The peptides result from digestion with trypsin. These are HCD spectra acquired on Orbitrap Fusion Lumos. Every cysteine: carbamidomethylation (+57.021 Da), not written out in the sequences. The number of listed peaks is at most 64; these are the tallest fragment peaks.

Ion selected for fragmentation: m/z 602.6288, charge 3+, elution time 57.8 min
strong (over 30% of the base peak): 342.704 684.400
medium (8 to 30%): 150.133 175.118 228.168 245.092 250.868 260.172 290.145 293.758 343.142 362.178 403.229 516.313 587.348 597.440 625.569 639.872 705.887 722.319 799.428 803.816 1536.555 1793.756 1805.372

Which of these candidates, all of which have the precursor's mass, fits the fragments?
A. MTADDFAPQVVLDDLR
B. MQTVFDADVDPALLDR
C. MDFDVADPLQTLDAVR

Option B, MQTVFDADVDPALLDR.

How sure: very high
Peaks accounted for:
ion	m/z
y6	684.400
y6^2	342.704
y5	587.348
y7	799.428
b3-H2O	343.142
y3	403.229
y1	175.118
y4	516.313
b6	722.319
y2	290.145